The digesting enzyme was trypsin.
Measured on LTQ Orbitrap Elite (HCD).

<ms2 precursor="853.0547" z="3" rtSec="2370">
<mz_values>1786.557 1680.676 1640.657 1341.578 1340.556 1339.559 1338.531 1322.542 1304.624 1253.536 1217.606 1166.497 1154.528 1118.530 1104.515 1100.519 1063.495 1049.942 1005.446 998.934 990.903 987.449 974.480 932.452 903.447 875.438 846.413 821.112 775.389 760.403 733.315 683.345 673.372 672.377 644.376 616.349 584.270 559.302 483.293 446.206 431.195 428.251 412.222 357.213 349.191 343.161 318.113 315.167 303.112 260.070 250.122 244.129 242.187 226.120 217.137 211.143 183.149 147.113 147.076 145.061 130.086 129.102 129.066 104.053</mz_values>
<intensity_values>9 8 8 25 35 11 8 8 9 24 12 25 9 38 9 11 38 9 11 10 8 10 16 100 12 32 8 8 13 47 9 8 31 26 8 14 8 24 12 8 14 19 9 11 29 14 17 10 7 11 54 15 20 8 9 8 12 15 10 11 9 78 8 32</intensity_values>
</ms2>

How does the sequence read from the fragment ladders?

The neutral mass is 2556.142 Da for the 3+ precursor at m/z 853.0547.

y series, read from the C-terminus, beginning at water plus a proton (19.018):
y1 147.113: +128.095 = K
y2 250.122: +103.009 = C
y3 349.191: +99.069 = V
y? 616.349: +267.158 = residues not identified by this step
y? 673.372: +57.023 = G
y? 760.403: +87.031 = S
y? 875.438: +115.035 = D
y? 932.452: +57.014 = G
y? 1063.495: +131.043 = M
y? 1166.497: +103.002 = C
y? 1253.536: +87.039 = S
y? 1340.556: +87.020 = S
From the final y ion to the whole peptide (MH+): 1216.59 = residues not identified by this step

The b ions, taken from the N-terminus, build up from a proton (1.007):
b2 242.187: +241.180 = possibly K + L/I (order not shown)
b3 357.213: +115.026 = D
b4 428.251: +71.038 = A
b6 672.377: +244.126 = possibly F + P, or L/I + M (order not shown)
b7 775.389: +103.012 = C
b8 846.413: +71.024 = A
b9 903.447: +57.034 = G
b10 974.480: +71.033 = A
b12 1118.530: +144.050 = possibly G + S (order not shown)
b13 1217.606: +99.076 = V
b14 1304.624: +87.018 = S

So far the sequence reads {241.180}DA{244.126}CAGA{144.050}VSSCMGDSG{267.158}VCK, with masses in place of the unread parts.

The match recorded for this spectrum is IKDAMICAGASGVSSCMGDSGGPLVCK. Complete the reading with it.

241.180 Da is IK, whose residues add up to 241.179.
244.126 Da is MI, whose residues add up to 244.125.
144.050 Da is SG, whose residues add up to 144.053.
267.158 Da is GPL, whose residues add up to 267.158.
Whole peptide: calculated 2556.151 Da, measured 2556.142.

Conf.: almost certain
What each peak is: [(932.452, "y_10"), (129.102, "y_1-H2O"), (250.122, "y_2"), (760.403, "y_8"), (1118.530, "b_12"), (1063.495, "y_11"), (1340.556, "y_14"), (104.053, "immonium M"), (875.438, "y_9"), (673.372, "y_7"), (349.191, "y_3"), (672.377, "b_6"), (1166.497, "y_12"), (1253.536, "y_13"), (242.187, "b_2"), (428.251, "b_4"), (318.113, "internal DAM"), (974.480, "b_10"), (244.129, "internal KD"), (147.113, "y_1"), (431.195, "internal DAMI"), (616.349, "y_6"), (775.389, "b_7"), (183.149, "internal PL-CO"), (1217.606, "b_13"), (903.447, "b_9"), (357.213, "b_3"), (1100.519, "b_12-H2O"), (145.061, "internal SG"), (315.167, "internal KDA"), (1304.624, "b_14"), (130.086, "y_1-NH3"), (1154.528, "b_25++"), (129.066, "internal AG"), (1322.542, "y_14-H2O"), (846.413, "b_8"), (211.143, "internal PL"), (446.206, "internal KDAM"), (303.112, "internal CAGA")]